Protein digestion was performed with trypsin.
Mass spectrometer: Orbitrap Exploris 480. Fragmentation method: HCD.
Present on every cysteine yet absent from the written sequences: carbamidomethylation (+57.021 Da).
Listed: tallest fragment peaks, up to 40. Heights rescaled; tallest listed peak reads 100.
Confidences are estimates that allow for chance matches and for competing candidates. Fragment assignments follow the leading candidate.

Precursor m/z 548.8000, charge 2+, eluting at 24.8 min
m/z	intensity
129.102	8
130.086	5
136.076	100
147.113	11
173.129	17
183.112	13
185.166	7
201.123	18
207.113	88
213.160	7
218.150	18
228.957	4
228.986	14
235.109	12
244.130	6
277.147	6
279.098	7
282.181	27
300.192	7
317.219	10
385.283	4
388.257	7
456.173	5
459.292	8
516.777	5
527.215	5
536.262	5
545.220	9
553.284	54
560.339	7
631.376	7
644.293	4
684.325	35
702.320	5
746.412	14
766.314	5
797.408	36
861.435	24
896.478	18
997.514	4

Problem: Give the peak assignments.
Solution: y5+ 553.284; y5++ 277.147; y6+ 684.325; y7+ 797.408; y8+ 896.478; b2+ 201.123; b3+ 300.192; y5-NH3+ 536.262; b2-H2O+ 183.112; b3-H2O+ 282.181; a2+ 173.129

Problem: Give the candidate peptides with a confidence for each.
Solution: VTVIMPSHGR - 99%

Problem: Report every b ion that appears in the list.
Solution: b2 and b3.